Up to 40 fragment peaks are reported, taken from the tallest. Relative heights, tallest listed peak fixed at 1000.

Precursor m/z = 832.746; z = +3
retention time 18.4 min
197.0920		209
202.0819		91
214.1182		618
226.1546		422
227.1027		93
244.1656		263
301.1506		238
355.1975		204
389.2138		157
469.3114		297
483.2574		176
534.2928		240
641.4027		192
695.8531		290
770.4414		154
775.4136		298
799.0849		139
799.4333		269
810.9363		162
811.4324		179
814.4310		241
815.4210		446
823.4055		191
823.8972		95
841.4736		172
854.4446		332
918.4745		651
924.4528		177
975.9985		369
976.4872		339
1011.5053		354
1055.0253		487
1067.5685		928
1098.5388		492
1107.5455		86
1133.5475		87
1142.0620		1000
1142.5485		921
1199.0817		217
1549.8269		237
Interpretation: VNSSSADGASAPEKQPEAEATPKPK (99%)
Monoisotopic mass: 2495.2140 Da
Matched intensity: 73%
Bonds covered: 16 of 24
Protein's organism: Nasonia vitripennis
Residues the ladder does not order: G8-A9, P12-Q15, P16-E17, A20-T21, P22-K23, P24-K25
Peak labels:
- 244.17: y2
- 469.31: y4
- 641.40: y6
- 770.44: y7
- 841.47: y8
- 1067.57: y10
- 534.29: y10++
- 1549.83: y14
- 775.41: y14++
- 810.94: y15++
- 854.44: y16++
- 918.47: y18++
- 976.00: y19++
- 1011.51: y20++
- 1055.03: y21++
- 1098.54: y22++
- 1142.06: y23++
- 1199.08: y24++
- 214.12: b2
- 301.15: b3
- 226.15: y2-H2O
- 1133.55: y23-NH3++
- 197.09: b2-NH3
- 202.08: NS internal
- 227.10: PE internal
- 355.20: PEK internal
- 483.26: PEKQ internal
- 811.43: y15++ isotope

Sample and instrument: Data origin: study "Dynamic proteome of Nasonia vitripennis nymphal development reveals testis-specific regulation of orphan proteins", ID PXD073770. The sample was sourced from Nasonia vitripennis. Proteins were subjected to digestion with trypsin. The spectra were recorded on Q Exactive HF.